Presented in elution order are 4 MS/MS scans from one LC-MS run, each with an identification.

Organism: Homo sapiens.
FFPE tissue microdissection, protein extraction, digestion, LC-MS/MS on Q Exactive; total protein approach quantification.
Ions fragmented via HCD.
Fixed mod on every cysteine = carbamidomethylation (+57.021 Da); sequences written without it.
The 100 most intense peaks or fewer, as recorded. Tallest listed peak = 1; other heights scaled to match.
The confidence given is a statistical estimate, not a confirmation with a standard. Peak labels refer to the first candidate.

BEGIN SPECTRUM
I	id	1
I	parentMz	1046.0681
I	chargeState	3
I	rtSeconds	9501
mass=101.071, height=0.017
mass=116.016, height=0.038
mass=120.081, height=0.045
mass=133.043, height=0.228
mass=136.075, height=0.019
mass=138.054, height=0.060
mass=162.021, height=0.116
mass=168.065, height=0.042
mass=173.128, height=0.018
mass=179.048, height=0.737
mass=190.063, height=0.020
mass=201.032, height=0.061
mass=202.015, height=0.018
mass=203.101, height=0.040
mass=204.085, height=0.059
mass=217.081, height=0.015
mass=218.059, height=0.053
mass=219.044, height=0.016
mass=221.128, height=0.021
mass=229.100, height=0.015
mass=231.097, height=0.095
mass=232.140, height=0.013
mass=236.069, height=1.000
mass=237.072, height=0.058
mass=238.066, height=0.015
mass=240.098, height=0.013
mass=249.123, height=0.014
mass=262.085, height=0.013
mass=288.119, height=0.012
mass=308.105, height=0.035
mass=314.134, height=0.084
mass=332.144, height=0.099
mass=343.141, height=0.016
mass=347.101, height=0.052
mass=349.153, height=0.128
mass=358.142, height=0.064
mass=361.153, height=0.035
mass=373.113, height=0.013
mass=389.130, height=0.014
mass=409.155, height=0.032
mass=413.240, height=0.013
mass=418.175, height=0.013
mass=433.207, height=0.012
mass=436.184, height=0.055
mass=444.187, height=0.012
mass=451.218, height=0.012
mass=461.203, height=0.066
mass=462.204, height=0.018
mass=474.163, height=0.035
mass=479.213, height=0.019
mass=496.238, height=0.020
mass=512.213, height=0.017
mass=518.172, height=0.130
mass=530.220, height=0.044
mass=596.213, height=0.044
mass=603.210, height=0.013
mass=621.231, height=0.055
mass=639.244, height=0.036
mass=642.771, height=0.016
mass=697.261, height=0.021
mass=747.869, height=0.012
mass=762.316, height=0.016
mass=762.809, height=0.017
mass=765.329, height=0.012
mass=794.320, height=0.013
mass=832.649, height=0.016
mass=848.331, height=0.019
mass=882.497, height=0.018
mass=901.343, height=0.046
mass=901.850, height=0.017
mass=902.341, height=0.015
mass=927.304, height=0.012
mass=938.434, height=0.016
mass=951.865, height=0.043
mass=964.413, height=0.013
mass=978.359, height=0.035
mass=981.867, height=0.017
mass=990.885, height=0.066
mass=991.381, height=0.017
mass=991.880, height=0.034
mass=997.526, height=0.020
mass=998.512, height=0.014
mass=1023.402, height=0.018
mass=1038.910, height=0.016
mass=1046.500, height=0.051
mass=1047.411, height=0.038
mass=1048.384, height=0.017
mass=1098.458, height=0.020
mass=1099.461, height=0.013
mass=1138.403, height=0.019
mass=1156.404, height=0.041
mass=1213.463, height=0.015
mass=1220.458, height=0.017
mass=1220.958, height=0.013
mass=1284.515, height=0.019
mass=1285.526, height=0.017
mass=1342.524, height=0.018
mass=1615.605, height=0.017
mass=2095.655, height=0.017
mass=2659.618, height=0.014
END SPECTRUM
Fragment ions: 179.048: y(1), 236.069: y(2), 349.153: y(3), 436.184: y(4), 596.213: y(5), 697.261: y(6), 231.097: b(2), 332.144: b(3), 479.213: b(4), 639.244: b(5), 1156.404: b(9), 990.885: b(16)²⁺, 1220.458: b(20)²⁺, 218.059: y(2)-H2O, 418.175: y(4)-H2O, 314.134: b(3)-H2O, 461.203: b(4)-H2O, 621.231: b(5)-H2O, 978.359: b(8)-H2O, 1138.403: b(9)-H2O, 981.867: b(16)-H2O²⁺, 1038.910: b(17)-NH3²⁺, 203.101: a(2), 451.218: a(4), 217.081: DT internal, 221.128: TF-CO internal, 229.100: PM internal, 249.123: TF internal, 262.085: TC internal, 288.119: ADT internal, 308.105: FC internal, 343.141: CSL-H2O internal, 347.101: CAD internal, 358.142: PME internal, 361.153: CSL internal, 389.130: CPM internal, 409.155: TFC internal, 462.204: TCSL internal, 518.172: CPME internal, 120.081: immonium F, 133.043: immonium C(cam), 136.075: immonium Y, 237.072: y(2) M+1, 991.381: b(16)²⁺ M+1, 991.880: b(16)²⁺ M+2, 1220.958: b(20)²⁺ M+1
Proposed peptides:
1) TETFCPMECPPNSHYELCADTCSLGC [fairly confident]
Precursor mass error: -0.7 ppm; Intensity explained: 74%; Neutral mass: 3135.182 Da

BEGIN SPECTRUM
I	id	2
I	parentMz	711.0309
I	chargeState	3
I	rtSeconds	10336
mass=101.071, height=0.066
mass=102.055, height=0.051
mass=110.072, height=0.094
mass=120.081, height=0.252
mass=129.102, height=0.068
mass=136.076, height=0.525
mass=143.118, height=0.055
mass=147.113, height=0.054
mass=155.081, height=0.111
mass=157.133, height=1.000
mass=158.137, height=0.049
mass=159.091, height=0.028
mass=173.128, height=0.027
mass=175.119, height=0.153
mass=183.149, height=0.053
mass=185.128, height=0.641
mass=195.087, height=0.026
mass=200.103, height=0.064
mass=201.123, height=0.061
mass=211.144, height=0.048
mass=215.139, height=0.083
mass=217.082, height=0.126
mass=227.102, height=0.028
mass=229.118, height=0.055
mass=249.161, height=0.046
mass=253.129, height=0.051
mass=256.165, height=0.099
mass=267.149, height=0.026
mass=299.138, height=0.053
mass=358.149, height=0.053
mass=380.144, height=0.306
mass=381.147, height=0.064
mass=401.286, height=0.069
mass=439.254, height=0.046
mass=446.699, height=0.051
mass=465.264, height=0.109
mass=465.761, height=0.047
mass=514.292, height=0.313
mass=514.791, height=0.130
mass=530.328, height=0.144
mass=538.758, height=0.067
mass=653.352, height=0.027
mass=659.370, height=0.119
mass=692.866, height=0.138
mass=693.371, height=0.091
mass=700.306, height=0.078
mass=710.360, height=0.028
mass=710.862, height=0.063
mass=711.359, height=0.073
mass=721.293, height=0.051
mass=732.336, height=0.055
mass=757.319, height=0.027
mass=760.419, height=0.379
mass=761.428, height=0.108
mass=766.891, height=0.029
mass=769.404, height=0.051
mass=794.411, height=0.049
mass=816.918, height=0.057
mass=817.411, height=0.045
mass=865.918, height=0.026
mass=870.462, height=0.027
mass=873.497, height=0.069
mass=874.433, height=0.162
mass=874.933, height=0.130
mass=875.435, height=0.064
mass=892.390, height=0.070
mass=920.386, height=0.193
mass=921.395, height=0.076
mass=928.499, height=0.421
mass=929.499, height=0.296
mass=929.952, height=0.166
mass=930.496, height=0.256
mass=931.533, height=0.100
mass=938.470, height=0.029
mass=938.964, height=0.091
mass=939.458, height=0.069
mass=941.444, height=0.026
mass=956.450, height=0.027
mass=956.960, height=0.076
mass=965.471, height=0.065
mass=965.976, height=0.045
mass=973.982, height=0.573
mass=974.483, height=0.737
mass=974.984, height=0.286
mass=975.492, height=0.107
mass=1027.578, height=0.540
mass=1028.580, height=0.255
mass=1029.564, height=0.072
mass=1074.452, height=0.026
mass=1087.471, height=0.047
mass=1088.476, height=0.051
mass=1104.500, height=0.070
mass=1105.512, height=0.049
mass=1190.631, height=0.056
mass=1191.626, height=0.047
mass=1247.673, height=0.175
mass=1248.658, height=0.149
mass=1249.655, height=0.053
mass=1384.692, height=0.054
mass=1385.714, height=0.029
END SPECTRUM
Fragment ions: 175.119: y(1), 401.286: y(3), 530.328: y(4), 659.370: y(5), 760.419: y(6), 873.497: y(7), 1027.578: y(9), 514.292: y(9)²⁺, 1190.631: y(10), 1247.673: y(11), 1384.692: y(12), 692.866: y(12)²⁺, 816.918: y(14)²⁺, 874.433: y(15)²⁺, 938.470: y(16)²⁺, 973.982: y(17)²⁺, 185.128: b(2), 256.165: b(3), 941.444: b(9), 1104.500: b(10), 865.918: b(16)²⁺, 929.952: y(16)-NH3²⁺, 965.471: y(17)-NH3²⁺, 1087.471: b(10)-NH3, 157.133: a(2), 155.081: PG internal, 195.087: HG internal, 200.103: AQ internal, 215.139: IT internal, 217.082: DT internal, 358.149: HGY internal, 101.071: immonium Q, 102.055: immonium E, 110.072: immonium H, 120.081: immonium F, 136.076: immonium Y, 158.137: a(2) M+1, 514.791: y(9)²⁺ M+1, 693.371: y(12)²⁺ M+1, 761.428: y(6) M+1, 874.933: y(15)²⁺ M+1, 875.435: y(15)²⁺ M+2, 965.976: y(17)-NH3²⁺ M+1, 974.483: y(17)²⁺ M+1, 974.984: y(17)²⁺ M+2, 975.492: y(17)²⁺ M+3, 1028.580: y(9) M+1, 1088.476: b(10)-NH3 M+1, 1105.512: b(10) M+1, 1191.626: y(10) M+1
Proposed peptides:
1) ALAQDTFHGYPGITEELLR [confident]
Precursor mass error: -1.7 ppm; Intensity explained: 69%; Neutral mass: 2130.071 Da

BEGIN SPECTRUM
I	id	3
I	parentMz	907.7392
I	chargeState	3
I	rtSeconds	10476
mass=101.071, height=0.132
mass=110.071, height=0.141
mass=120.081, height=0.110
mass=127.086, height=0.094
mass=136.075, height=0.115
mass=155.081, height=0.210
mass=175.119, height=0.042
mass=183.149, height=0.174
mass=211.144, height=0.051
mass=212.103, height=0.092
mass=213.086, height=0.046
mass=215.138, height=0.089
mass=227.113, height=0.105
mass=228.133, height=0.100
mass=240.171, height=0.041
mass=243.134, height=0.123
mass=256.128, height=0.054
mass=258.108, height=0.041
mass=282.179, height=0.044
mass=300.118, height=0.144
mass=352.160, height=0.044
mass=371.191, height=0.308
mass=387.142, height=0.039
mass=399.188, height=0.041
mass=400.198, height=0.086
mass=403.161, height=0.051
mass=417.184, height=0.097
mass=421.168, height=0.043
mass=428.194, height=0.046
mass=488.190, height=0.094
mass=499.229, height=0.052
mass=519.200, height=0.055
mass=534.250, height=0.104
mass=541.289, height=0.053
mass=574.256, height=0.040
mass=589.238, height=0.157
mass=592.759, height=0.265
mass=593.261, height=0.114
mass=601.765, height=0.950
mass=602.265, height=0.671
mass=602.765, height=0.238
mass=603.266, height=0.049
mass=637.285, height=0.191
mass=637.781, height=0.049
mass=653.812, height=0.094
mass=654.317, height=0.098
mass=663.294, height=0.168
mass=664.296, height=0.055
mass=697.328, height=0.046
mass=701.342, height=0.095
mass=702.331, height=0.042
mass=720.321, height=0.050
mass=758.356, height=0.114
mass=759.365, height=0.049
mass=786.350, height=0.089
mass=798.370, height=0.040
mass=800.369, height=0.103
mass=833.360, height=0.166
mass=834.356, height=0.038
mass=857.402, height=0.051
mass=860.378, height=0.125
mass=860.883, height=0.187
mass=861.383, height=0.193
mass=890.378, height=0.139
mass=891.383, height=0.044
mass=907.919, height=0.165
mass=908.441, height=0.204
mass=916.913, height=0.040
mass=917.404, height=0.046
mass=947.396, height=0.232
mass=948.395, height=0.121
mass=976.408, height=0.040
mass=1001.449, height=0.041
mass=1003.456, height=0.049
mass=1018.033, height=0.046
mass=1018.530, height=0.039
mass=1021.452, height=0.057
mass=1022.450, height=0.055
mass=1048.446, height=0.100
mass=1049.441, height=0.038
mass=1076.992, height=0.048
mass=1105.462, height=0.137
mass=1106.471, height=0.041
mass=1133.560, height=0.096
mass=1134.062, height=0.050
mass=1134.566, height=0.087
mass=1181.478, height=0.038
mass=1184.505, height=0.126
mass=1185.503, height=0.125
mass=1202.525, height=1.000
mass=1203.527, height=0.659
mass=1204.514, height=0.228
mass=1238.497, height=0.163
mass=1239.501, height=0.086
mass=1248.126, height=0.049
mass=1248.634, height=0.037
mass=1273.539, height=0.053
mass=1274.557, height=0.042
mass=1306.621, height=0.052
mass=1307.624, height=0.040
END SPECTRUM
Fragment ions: 227.113: y(2), 387.142: y(3), 488.190: y(4), 589.238: y(5), 833.360: y(7), 417.184: y(7)²⁺, 890.378: y(8), 947.396: y(9), 1048.446: y(10), 1105.462: y(11), 1202.525: y(12), 601.765: y(12)²⁺, 1273.539: y(13), 637.285: y(13)²⁺, 1001.449: y(20)²⁺, 243.134: b(2), 371.191: b(3), 534.250: b(4), 663.294: b(5), 720.321: b(6), 1021.452: b(9), 1181.478: b(10), 1238.497: b(11), 1184.505: y(12)-H2O, 592.759: y(12)-H2O²⁺, 1003.456: b(9)-H2O, 215.138: a(2), 127.086: GP-CO internal, 155.081: GP internal, 183.149: PL-CO internal, 211.144: PL internal, 212.103: GPG internal, 256.128: PGT internal, 258.108: EQ internal, 282.179: PLA internal, 403.161: EQY-H2O internal, 421.168: EQY internal, 428.194: CGPL internal, 519.200: PGFCG internal, 101.071: immonium Q, 110.071: immonium H, 120.081: immonium F, 136.075: immonium Y, 593.261: y(12)-H2O²⁺ M+1, 602.265: y(12)²⁺ M+1, 602.765: y(12)²⁺ M+2, 603.266: y(12)²⁺ M+3, 637.781: y(13)²⁺ M+1, 664.296: b(5) M+1, 834.356: y(7) M+1, 891.383: y(8) M+1, 948.395: y(9) M+1, 1022.450: b(9) M+1, 1049.441: y(10) M+1, 1106.471: y(11) M+1, 1185.503: y(12)-H2O M+1, 1203.527: y(12) M+1, 1239.501: b(11) M+1
Proposed peptides:
1) LEQYEGPGFCGPLAPGTGGPFTTCHA [confident]
Precursor mass error: -1.5 ppm; Intensity explained: 73%; Neutral mass: 2720.196 Da

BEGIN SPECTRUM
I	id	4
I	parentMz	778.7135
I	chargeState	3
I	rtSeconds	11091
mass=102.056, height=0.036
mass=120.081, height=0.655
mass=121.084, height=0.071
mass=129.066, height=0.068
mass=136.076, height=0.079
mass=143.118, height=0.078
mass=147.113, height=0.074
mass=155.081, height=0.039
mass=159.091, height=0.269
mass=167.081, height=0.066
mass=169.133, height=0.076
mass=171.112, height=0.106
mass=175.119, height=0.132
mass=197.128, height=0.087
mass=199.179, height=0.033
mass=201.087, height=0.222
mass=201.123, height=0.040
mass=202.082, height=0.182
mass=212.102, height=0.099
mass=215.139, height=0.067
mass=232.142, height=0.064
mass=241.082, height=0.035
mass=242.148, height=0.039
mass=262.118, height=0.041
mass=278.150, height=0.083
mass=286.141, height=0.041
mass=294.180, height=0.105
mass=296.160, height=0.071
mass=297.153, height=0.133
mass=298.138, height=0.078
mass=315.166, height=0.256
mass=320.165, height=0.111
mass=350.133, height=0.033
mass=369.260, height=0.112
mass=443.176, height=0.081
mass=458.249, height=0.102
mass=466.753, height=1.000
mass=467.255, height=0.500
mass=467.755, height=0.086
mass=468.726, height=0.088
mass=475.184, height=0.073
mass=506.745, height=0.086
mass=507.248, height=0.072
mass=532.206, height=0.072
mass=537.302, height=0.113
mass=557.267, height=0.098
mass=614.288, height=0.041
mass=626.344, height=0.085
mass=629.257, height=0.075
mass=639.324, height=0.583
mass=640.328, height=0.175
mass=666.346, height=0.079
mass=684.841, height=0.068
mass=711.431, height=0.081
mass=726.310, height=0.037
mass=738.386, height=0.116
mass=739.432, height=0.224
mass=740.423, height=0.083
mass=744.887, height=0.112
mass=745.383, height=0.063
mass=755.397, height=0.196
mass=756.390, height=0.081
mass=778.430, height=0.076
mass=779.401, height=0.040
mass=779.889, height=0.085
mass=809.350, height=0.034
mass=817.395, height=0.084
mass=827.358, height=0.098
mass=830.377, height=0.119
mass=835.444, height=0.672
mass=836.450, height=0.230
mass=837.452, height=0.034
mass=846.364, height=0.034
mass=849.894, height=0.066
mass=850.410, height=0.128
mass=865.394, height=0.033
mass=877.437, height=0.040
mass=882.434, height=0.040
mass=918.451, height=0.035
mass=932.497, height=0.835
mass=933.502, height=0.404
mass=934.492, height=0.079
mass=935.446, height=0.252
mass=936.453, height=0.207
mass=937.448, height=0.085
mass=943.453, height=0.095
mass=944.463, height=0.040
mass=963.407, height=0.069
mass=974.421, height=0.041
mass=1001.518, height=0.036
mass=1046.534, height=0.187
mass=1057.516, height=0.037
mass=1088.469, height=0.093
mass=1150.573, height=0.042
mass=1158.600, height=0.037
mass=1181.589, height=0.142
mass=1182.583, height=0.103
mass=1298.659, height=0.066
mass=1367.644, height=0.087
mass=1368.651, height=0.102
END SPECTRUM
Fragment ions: 175.119: y(1), 232.142: y(2), 639.324: y(5), 320.165: y(5)²⁺, 738.386: y(6), 835.444: y(7), 932.497: y(8), 466.753: y(8)²⁺, 1046.534: y(9), 744.887: y(13)²⁺, 202.082: b(2), 315.166: b(3), 846.364: b(8), 297.153: b(3)-H2O, 298.138: b(3)-NH3, 155.081: GP internal, 169.133: PV-CO internal, 197.128: PV internal, 201.123: SL internal, 212.102: NP internal, 262.118: FN internal, 278.150: PPT-H2O internal, 294.180: PPV internal, 296.160: PPT internal, 475.184: PTM(+15.99)E internal, 532.206: PTM(+15.99)EG internal, 557.267: PPTFN internal, 629.257: PTM(+15.99)EGP internal, 102.056: immonium E, 120.081: immonium F, 136.076: immonium Y, 121.084: immonium F M+1, 467.255: y(8)²⁺ M+1, 467.755: y(8)²⁺ M+2, 640.328: y(5) M+1, 745.383: y(13)²⁺ M+1, 836.450: y(7) M+1, 837.452: y(7) M+2, 933.502: y(8) M+1
Proposed peptides:
1) NSLPTM(+15.99)EGPPTFNPPVPYFGR [confident]
Precursor mass error: +1.5 ppm; Intensity explained: 60%; Neutral mass: 2333.119 Da